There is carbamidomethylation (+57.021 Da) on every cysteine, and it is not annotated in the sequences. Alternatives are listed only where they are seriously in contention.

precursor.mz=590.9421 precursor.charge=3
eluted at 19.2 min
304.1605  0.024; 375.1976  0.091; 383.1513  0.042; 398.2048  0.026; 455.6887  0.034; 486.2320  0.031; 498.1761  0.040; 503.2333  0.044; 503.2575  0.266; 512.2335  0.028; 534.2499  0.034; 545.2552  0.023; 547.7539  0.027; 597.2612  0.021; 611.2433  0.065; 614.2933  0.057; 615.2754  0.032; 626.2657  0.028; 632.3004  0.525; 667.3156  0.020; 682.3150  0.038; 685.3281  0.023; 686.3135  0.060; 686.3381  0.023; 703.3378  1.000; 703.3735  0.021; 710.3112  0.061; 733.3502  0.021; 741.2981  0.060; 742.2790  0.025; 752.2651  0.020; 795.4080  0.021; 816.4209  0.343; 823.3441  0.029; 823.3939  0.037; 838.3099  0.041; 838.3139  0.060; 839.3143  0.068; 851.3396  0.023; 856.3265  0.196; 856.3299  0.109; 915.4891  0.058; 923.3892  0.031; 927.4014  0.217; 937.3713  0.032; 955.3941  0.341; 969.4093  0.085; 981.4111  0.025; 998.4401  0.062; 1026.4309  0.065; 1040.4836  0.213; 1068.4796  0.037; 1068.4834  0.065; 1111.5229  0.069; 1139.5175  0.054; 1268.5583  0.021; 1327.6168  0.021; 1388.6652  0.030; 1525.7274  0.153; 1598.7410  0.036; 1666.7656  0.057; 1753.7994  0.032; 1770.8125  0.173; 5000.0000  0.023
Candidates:
1. NMHDKDDVLAEQAER - almost certain, 99%
PTMs: none
Elemental formula: C71H115N23O28S
Calculated monoisotopic mass: 1769.8003 Da
Error: +2.4 ppm
Share of listed intensity explained: 75%
Cleavages seen: 12 of 14
Stretches of unproven order: N1-M2, E14-R15
Fragment matches:
304.1605: y2
375.1976: y3
383.1513: b3
486.2320: y4-NH3
498.1761: b4
503.2575: y4
614.2933: y5-H2O
615.2754: y5-NH3
626.2657: b5
632.3004: y5
685.3281: y6-H2O
686.3135: y6-NH3
703.3378: y6
741.2981: b6
816.4209: y7
838.3139: b7-H2O
856.3265: b7
915.4891: y8
927.4014: a8
955.3941: b8
1040.4836: a9
1068.4796: b9
1111.5229: a10
1139.5175: b10
1268.5583: b11
1388.6652: y12
1525.7274: y13
1770.8125: precursor

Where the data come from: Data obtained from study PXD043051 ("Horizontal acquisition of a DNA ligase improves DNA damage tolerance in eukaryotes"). Species: Adineta vaga. Sample details: material: whole animal soluble protein extract. The sample was digested using trypsin. Acquisition was done on timsTOF Pro.